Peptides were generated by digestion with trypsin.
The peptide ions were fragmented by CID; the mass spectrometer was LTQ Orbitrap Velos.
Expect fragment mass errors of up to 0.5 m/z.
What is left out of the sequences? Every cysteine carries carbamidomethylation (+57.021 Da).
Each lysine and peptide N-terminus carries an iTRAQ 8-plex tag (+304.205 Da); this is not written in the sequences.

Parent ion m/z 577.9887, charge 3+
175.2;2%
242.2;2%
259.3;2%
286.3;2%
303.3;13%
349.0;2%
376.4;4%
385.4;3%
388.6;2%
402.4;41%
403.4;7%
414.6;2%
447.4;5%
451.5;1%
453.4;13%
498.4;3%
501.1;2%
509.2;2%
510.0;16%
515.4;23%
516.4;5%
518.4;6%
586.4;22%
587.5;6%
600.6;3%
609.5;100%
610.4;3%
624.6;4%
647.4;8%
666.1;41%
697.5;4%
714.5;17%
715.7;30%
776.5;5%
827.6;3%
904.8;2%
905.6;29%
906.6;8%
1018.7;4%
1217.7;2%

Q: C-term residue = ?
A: Arginine, i.e. R.

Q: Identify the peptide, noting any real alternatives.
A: AAAEEELQALVQR
Estimated confidence: very strong

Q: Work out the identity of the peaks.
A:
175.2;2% y1
242.2;2% n/a
259.3;2% n/a
286.3;2% n/a
303.3;13% y2
349.0;2% n/a
376.4;4% b1
385.4;3% y3-NH3
388.6;2% n/a
402.4;41% y3
403.4;7% y3 isotope
414.6;2% n/a
447.4;5% b2
451.5;1% n/a
453.4;13% b6++
498.4;3% y4-NH3
501.1;2% n/a
509.2;2% n/a
510.0;16% b7++
515.4;23% y4
516.4;5% y4 isotope
518.4;6% b3
586.4;22% y5
587.5;6% y5 isotope
600.6;3% b9-H2O++
609.5;100% b9++
610.4;3% n/a
624.6;4% n/a
647.4;8% b4
666.1;41% b10++
697.5;4% y6-NH3
714.5;17% y6
715.7;30% b11++
776.5;5% b5
827.6;3% y7
904.8;2% n/a
905.6;29% b6
906.6;8% b6 isotope
1018.7;4% b7
1217.7;2% b9

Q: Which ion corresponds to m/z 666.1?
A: The annotation at m/z 666.1 is b10++, which stands for the first 10 residues (AAAEEELQAL), charge 2+.

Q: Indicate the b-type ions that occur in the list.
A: b1, b2, b3, b4, b5, b6, b7, b9, b10 and b11.